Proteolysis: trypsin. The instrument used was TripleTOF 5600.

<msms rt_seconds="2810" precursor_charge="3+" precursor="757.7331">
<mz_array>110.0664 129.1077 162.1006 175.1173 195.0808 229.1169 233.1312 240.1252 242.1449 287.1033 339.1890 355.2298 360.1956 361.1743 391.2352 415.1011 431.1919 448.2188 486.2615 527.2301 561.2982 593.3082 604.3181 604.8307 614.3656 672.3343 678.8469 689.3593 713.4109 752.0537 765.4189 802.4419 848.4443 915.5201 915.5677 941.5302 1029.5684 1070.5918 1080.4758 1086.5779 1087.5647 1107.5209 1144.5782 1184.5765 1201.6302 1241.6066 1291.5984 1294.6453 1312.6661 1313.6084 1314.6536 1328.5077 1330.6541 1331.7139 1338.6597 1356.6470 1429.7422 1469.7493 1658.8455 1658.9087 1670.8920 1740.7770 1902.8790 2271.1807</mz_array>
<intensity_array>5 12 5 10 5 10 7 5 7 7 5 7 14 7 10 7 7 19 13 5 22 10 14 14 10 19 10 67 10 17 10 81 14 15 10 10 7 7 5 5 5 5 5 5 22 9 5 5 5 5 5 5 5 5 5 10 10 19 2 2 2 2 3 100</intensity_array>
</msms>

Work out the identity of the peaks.
y1: 175.1173
y4: 448.2188
y5: 561.2982
y6: 689.3593
y7: 802.4419
y8: 915.5201
y9: 1029.5684
y10: 1086.5779
y11: 1201.6302
y12: 1330.6541
y13: 1429.7422
b4: 486.2615
b6: 713.4109
b8: 941.5302
b9: 1070.5918
b10^2: 593.3082
b12: 1356.6470
b12^2: 678.8469
b13: 1469.7493
y4-17: 431.1919
y6-17: 672.3343
y11-17: 1184.5765
y12-18: 1312.6661
y12-17: 1313.6084
b12-18: 1338.6597
precursor-17^3: 752.0537
precursor: 2271.1807
int(EV): 229.1169

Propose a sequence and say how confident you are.
- KEEVKVEVEDGNILQISGER, 0.99

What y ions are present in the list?
y1, y4, y5, y6, y7, y8, y9, y10, y11, y12 and y13.